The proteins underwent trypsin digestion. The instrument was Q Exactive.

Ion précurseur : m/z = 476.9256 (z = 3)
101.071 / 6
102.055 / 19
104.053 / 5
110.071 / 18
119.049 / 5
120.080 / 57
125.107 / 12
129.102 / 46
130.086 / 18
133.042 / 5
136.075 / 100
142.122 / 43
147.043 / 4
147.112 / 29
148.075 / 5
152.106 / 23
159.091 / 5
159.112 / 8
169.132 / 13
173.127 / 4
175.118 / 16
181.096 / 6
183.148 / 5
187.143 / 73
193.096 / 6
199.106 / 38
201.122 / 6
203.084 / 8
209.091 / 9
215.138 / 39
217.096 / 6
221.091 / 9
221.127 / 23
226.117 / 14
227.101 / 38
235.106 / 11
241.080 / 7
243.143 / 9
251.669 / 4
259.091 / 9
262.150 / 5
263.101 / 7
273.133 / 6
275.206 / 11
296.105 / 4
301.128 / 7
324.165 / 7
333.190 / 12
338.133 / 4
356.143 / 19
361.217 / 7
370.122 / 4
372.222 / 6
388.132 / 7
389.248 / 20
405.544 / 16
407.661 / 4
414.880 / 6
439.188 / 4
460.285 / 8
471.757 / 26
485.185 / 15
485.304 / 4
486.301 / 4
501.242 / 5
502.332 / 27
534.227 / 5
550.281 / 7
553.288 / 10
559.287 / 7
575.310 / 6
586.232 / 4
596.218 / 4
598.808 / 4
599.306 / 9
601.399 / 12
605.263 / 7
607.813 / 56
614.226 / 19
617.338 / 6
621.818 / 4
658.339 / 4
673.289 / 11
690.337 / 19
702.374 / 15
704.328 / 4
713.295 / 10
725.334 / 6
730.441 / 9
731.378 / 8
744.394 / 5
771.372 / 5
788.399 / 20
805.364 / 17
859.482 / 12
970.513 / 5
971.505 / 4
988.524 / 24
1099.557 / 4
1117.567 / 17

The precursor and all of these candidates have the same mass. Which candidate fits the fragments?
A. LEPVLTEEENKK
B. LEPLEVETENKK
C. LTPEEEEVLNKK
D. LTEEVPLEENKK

C, peptide LTPEEEEVLNKK.

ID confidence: very strong
Ion assignments:
imm(E) 102.055
y1-H2O 129.102
y1-NH3 130.086
y1 147.112
a2 187.143
b2 215.138
y4²⁺ 251.669
y2 275.206
PEE-H2O internal 338.133
PEE internal 356.143
EEE-H2O internal 370.122
y3-NH3 372.222
EEE internal 388.132
y3 389.248
y10³⁺ 405.544
PEEE internal 485.185
y4-NH3 485.304
y4 502.332
y9-H2O²⁺ 550.281
y9²⁺ 559.287
y10-H2O²⁺ 598.808
y5 601.399
y10²⁺ 607.813
PEEEE internal 614.226
y11²⁺ 658.339
PEEEEV internal 713.295
y6 730.441
y7 859.482
y8-H2O 970.513
y8-NH3 971.505
y8 988.524
y9-H2O 1099.557
y9 1117.567